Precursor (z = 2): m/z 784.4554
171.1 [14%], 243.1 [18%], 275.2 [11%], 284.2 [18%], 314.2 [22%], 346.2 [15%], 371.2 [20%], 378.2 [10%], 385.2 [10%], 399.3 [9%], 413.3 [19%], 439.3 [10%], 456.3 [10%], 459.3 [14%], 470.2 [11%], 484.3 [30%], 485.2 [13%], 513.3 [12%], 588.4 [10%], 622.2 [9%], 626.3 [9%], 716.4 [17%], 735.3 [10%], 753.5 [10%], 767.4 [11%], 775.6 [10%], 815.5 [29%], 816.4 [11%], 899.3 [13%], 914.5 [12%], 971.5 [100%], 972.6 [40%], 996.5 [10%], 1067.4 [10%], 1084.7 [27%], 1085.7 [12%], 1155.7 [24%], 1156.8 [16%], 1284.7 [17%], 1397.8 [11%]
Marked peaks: 275.2 -> y3 +GAK, 346.2 -> y4 +A, 459.3 -> y5 +I, 588.4 -> y6 +E, 716.4 -> y7 +Q, 815.5 -> y8 +V, 914.5 -> y9 +V, 971.5 -> y10 +G, 1084.7 -> y11 +I, 1155.7 -> y12 +A, 1284.7 -> y13 +E, 1397.8 -> y14 +I, 171.1 -> b2 +AV, 284.2 -> b3 +I, 413.3 -> b4 +E, 484.3 -> b5 +A, 753.5 -> b8 +IGV, 399.3 -> y8-H2O 2+, 385.2 -> a4, 456.3 -> a5, 626.3 -> a7, 775.6 -> precursor-H2O 2+, 485.2 -> b5 M+1, 816.4 -> y8 M+1, 972.6 -> y10 M+1, 1085.7 -> y11 M+1, 1156.8 -> y12 M+1
Best hit: AVIEAIGVVQEIAGAK (0.99)
Molecular formula: C70H122N18O22; Theoretical neutral mass: 1566.8981 Da; Share of listed intensity explained: 76%; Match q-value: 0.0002; Measured neutral mass: 1566.896 Da; Residues whose order the peaks leave open: A1-V2, G14-K16

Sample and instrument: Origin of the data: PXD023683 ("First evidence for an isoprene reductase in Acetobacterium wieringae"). The digesting enzyme was trypsin. Run on Orbitrap Fusion Lumos, fragmented with HCD. Fragment m/z values are accurate only to about 0.5.